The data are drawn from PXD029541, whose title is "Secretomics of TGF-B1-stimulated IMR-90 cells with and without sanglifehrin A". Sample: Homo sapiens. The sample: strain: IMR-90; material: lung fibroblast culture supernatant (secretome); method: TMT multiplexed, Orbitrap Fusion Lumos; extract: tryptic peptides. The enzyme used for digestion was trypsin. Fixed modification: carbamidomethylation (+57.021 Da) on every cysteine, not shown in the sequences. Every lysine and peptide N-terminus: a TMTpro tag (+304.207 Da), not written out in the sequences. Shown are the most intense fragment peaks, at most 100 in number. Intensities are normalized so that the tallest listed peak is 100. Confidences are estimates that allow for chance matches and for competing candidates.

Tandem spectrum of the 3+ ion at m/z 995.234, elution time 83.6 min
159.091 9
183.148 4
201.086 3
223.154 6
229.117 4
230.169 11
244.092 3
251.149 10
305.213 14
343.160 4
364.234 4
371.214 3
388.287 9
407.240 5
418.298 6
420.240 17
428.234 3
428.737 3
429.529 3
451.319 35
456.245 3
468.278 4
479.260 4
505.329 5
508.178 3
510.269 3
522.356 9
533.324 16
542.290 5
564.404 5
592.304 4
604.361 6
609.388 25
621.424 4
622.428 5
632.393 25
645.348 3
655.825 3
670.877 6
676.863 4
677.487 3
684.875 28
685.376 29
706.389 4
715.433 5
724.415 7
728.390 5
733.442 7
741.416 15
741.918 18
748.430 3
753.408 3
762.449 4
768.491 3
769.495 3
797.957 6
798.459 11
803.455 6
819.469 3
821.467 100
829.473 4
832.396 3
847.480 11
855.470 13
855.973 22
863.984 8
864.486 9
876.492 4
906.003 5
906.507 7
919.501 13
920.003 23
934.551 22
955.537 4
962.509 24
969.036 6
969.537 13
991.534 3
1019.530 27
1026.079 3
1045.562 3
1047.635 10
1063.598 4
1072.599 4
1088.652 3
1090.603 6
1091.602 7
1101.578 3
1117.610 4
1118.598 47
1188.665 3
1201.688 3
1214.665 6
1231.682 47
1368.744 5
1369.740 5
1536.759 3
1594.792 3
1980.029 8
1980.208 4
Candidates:
- DIVTNN[Deamidated]GVIHLIDQVLIPDSAK | 99%
Elemental formula: C121[13C]14H225N29[15N]4O41; Theoretical neutral mass: 2982.6887 Da; Share of listed intensity explained: 77%; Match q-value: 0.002; Protein: Periostin (POSTN, Q15063); Neutral mass: 2982.680 Da; Order taken from the database: none
Matched peaks: 821.467 = y5; 1118.598 = b8; 1231.682 = b9; 451.319 = y1; 685.376 = b10^2 13C; 684.875 = b10^2; 1019.530 = b7; 609.388 = y3; 632.393 = b3; 962.509 = b6; 920.003 = b14^2 13C; 934.551 = y6; 855.973 = b13^2 13C; 741.918 = b11^2 13C; 420.240 = b1; 533.324 = b2; 741.416 = b11^2; 305.213 = intact tag; 919.501 = b14^2; 969.537 = b15^2 13C; 855.470 = b13^2; 847.480 = b5; 798.459 = b12^2 13C; 1047.635 = y7; 251.149 = IH internal; 522.356 = y2; 733.442 = b4; 1091.602 = a8 13C; 724.415 = y4; 1090.603 = a8; 797.957 = b12^2; 1214.665 = b9-NH3; 969.036 = b15^2; 803.455 = y5-H2O; 223.154 = IH-CO internal; 1369.740 = b10 13C; 505.329 = a2; 715.433 = b4-H2O; 407.240 = GVIH internal; 1368.744 = b10; 364.234 = IHL internal; 829.473 = b5-H2O; 343.160 = DQV internal; 479.260 = HLID internal; 1117.610 = y18-NH3^2; 229.117 = ID internal; 991.534 = a7; 1101.578 = b8-NH3; 244.092 = DQ internal; 456.245 = IDQV internal